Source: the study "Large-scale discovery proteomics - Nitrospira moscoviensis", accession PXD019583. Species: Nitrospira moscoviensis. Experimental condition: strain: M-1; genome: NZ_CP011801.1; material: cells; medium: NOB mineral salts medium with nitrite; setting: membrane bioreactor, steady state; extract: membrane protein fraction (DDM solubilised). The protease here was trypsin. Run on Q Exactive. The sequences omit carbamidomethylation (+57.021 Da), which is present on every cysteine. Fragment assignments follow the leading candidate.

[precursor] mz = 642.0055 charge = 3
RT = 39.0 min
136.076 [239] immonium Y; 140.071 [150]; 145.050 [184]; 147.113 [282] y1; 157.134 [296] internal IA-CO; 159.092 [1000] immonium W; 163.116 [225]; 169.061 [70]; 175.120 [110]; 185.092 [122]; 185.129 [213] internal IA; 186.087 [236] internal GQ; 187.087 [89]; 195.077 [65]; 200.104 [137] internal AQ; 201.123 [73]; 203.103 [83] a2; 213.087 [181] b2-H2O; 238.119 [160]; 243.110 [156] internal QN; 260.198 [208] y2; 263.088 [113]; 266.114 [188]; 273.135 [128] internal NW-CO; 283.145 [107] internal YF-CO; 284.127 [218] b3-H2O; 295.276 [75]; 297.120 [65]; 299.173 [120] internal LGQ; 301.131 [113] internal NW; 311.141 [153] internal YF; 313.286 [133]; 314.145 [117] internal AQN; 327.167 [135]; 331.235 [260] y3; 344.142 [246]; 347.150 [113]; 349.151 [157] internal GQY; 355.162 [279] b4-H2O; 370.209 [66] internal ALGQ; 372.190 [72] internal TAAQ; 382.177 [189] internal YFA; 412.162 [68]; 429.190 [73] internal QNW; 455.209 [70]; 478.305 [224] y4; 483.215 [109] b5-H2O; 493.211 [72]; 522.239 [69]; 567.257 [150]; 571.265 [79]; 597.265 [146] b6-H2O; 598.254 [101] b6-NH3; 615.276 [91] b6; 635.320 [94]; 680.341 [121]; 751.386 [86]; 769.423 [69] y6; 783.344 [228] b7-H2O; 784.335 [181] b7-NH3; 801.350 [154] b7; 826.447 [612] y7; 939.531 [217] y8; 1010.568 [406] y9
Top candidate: ETAAQNWIALGQYFAIK
Posterior probability: 99%
Other candidates: none close
PTMs: none
Elemental formula: C90H134N22O25
Monoisotopic mass: 1922.9890 Da
Precursor mass error: +2.9 ppm
Share of listed intensity explained: 71%
Cleavages seen: 10 of 16
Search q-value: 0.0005
Protein match: Tetratricopeptide repeat protein (NITMOv2_3816, A0A0K2GGZ1)
Location: 95-111
Precursor neutral mass: 1922.995 Da